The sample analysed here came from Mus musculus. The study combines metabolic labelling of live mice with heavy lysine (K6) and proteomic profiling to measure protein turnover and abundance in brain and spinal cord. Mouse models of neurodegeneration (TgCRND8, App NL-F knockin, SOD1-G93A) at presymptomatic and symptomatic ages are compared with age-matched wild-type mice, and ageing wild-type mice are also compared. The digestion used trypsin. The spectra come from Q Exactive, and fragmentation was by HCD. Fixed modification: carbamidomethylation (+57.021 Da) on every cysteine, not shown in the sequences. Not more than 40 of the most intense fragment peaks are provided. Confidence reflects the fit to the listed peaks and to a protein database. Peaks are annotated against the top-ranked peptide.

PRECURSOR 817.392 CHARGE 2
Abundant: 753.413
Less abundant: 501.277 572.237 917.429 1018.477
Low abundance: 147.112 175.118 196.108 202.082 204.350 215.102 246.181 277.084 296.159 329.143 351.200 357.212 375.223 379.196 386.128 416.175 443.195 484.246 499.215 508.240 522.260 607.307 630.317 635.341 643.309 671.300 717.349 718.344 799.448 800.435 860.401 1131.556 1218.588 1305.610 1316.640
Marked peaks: 175.118 (y1+), 215.102 (b2+), 329.143 (b3+), 416.175 (b4+), 484.246 (y4-NH3+), 501.277 (y4+), 630.317 (y5+), 717.349 (b7+), 860.401 (y7+), 917.429 (b9+), 1018.477 (y9+), 1131.556 (y10+), 1218.588 (y11+), 1305.610 (y12+)
What it could be:
1. VDNSSLTGE(me)SEPQTR: probable, 90%
PTMs: methylation on E9
Theoretical neutral mass: 1632.7591 Da
Backbone bonds with an ion: 11 of 14
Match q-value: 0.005